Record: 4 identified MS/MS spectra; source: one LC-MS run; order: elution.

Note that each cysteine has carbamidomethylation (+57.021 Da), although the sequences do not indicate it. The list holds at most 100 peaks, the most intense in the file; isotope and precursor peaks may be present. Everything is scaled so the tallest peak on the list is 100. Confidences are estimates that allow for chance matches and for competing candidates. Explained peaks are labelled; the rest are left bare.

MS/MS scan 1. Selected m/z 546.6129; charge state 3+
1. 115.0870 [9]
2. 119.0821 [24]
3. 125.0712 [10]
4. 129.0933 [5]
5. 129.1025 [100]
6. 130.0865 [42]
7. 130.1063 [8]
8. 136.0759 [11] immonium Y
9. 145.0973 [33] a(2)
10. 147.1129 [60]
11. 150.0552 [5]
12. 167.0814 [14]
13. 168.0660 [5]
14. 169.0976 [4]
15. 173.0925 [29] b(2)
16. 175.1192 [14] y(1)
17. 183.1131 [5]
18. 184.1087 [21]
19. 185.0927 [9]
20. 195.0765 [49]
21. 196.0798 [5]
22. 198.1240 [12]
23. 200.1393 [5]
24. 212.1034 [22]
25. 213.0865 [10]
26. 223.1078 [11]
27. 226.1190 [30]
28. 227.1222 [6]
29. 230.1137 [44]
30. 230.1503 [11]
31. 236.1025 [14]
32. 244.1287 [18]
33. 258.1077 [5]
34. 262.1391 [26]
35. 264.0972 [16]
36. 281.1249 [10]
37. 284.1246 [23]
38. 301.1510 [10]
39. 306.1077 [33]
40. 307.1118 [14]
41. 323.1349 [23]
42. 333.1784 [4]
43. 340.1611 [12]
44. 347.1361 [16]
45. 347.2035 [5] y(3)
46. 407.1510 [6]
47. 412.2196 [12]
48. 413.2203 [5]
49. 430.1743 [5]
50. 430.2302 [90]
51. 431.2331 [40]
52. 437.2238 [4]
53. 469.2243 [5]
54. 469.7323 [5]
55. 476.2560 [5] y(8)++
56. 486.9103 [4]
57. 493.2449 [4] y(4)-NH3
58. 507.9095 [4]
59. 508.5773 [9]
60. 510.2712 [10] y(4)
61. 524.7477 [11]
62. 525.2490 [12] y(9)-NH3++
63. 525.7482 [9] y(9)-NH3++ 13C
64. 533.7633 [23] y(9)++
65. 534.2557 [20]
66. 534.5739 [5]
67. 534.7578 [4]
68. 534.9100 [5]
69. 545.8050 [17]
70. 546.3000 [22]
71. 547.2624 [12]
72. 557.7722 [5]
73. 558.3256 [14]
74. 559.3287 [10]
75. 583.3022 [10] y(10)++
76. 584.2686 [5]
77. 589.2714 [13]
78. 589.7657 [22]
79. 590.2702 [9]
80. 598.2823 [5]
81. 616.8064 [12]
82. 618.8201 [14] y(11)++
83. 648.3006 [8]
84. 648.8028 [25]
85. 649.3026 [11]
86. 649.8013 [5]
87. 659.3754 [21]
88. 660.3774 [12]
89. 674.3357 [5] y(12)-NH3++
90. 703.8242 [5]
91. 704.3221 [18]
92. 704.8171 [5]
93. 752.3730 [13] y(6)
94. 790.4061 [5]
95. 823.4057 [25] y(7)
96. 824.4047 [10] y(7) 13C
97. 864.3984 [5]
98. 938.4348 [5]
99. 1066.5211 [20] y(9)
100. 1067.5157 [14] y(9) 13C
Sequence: TATQAVDKANQYATR, 0.99
Modified residues: none | Chemical formula: C68H112N22O25 | Theoretical neutral mass: 1636.8169 Da | Protein: Large ribosomal subunit protein bL20 (rplT, A1B4C1) | Location: 34-48
Probable second peptide in the scan: NPQTQEMM(ox)TKPADK (3+, m/z 545.59): 147.1129 y(1) | 212.1034 b(2) | 262.1391 y(2) | 333.1784 y(3) | 340.1611 b(3) | 430.2302 y(4) | 558.3256 y(5) | 659.3754 y(6)

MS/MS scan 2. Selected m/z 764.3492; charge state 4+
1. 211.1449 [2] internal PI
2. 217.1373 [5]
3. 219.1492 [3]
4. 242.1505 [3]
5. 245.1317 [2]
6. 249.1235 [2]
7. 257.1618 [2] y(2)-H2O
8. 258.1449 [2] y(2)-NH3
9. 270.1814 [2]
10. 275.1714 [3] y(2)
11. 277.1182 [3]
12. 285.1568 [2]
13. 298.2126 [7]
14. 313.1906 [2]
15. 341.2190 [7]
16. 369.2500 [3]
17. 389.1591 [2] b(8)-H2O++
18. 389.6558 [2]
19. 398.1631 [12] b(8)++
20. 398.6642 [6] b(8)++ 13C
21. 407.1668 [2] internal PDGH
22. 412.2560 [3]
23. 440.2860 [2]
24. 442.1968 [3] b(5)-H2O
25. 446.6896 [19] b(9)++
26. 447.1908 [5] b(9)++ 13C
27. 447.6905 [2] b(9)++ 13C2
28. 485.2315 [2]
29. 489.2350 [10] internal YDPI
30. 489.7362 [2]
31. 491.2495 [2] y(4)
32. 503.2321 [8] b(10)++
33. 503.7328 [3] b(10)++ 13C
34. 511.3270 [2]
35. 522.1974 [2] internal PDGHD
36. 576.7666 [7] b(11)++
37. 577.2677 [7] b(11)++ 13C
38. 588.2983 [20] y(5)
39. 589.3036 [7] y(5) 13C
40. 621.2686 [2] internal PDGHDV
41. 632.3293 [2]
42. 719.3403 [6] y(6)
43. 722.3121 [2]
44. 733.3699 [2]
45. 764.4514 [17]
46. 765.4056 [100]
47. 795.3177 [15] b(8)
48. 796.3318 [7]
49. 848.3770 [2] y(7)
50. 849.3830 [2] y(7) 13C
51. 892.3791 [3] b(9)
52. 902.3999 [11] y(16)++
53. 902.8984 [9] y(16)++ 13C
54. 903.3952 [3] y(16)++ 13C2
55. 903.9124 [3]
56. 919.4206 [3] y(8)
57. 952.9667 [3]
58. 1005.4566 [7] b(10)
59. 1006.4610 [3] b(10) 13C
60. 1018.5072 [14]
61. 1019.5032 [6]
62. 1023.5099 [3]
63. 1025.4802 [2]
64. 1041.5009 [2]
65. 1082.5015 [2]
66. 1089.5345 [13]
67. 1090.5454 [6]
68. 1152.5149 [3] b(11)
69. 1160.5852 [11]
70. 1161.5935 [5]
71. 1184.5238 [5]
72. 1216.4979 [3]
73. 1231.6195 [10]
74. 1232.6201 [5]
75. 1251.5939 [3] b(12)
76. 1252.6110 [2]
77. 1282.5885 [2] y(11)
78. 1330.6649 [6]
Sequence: GAHGHGYDPIFVPDGHDVTYAEMPSEQK, 0.90
Modified residues: none | Chemical formula: C135H192N36O44S | Theoretical neutral mass: 3053.3614 Da | Protein: dITP/XTP pyrophosphatase (Pden_0011, A1AXY4) | Location: 156-183

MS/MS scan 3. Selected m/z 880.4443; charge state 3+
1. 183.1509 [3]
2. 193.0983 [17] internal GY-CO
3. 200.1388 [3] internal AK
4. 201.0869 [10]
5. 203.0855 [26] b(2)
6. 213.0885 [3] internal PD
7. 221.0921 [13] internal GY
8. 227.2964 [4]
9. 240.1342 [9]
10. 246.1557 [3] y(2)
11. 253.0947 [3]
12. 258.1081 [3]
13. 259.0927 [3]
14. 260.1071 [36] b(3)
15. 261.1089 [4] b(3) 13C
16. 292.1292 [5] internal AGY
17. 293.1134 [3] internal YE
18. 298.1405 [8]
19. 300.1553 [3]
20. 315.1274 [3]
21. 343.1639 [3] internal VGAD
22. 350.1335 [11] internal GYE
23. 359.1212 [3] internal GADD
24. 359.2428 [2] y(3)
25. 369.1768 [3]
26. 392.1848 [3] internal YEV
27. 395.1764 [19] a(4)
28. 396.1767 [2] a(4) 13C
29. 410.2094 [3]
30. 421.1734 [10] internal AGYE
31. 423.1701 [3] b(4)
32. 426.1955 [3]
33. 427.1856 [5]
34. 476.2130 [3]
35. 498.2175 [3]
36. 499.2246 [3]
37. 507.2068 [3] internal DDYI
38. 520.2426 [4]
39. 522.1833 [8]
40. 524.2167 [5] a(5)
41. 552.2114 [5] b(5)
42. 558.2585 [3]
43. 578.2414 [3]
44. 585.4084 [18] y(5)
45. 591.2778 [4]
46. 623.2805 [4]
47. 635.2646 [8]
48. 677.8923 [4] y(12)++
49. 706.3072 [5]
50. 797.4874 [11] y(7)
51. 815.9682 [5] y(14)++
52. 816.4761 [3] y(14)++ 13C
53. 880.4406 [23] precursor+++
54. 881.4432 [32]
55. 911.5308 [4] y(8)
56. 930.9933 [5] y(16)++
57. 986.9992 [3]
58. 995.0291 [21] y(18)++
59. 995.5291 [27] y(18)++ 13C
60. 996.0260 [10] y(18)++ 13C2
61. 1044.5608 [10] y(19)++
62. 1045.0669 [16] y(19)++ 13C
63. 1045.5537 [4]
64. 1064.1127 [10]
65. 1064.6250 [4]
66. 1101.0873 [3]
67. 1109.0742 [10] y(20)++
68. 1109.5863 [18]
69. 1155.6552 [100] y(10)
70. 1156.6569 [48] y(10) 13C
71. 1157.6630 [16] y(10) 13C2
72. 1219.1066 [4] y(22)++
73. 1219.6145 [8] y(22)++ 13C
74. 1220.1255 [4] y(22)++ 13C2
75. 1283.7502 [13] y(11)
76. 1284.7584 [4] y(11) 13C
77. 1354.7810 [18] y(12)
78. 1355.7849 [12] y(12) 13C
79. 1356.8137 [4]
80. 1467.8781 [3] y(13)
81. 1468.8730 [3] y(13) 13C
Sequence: MAGYEVGADDYIAKPFNPDLLLAR, 0.99
Modified residues: none | Chemical formula: C120H183N29O36S | Theoretical neutral mass: 2638.3101 Da | Protein: Two component transcriptional regulator, winged helix family (Pden_3403, A1B7I0) | Location: 90-113

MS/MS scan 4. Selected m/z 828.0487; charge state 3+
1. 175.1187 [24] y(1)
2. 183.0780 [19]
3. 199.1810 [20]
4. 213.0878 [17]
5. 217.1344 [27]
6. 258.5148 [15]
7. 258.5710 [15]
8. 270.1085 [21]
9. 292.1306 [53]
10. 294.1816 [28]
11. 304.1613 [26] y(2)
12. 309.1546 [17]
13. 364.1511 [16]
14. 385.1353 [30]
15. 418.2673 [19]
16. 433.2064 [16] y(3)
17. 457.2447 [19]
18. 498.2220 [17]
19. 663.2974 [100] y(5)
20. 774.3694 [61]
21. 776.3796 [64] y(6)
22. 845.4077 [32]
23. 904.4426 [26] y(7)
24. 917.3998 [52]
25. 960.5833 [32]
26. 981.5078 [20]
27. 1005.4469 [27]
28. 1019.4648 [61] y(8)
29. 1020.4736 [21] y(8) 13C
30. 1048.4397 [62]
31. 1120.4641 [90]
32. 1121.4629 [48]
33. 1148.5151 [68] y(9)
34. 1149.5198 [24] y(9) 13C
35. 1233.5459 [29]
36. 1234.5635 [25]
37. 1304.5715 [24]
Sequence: GSPFSWSDPFLLEDQLTEEER, 0.90
Modified residues: none | Chemical formula: C111H160N26O39 | Theoretical neutral mass: 2481.1336 Da | Protein: glutaryl-CoA dehydrogenase (ETF) (Pden_4412, A1BAD2) | Location: 12-32

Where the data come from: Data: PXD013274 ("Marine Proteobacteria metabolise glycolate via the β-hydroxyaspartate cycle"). Sample from Paracoccus denitrificans PD1222. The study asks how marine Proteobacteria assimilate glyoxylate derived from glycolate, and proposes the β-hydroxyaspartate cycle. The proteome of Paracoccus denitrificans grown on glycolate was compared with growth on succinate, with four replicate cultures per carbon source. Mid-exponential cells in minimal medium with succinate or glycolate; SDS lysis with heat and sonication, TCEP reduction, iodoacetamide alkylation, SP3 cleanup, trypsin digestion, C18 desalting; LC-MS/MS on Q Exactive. The peptides result from digestion with trypsin. The mass spectrometer was Q Exactive.